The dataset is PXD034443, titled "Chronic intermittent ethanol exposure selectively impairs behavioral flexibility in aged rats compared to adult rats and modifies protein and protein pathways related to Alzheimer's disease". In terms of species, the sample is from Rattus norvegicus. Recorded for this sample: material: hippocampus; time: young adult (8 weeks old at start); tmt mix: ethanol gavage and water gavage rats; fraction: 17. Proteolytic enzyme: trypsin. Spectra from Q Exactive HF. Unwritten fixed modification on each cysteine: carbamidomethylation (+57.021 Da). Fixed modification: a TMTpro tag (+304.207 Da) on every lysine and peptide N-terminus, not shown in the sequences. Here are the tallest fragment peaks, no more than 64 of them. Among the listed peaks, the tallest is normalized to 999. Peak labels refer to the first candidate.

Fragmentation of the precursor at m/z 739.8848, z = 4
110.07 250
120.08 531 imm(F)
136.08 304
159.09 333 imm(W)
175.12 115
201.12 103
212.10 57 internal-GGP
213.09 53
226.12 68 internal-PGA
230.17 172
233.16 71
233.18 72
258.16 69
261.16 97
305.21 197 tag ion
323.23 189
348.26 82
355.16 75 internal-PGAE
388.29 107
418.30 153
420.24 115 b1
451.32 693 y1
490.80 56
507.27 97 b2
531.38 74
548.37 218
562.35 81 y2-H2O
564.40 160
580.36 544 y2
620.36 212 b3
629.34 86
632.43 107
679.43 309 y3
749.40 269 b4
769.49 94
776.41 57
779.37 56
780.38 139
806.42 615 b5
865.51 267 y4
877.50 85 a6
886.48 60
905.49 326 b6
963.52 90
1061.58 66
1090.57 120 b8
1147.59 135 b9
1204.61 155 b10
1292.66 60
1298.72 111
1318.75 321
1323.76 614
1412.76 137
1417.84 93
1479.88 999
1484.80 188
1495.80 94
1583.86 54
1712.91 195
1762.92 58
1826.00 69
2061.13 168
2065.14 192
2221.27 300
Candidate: DSLEGVGQGGPGAEEGSFIWVEK, almost certain
Monoisotopic mass: 2955.5111 Da; Error: -0.3 ppm; Intensity explained: 44%; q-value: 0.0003; Precursor neutral mass: 2955.510 Da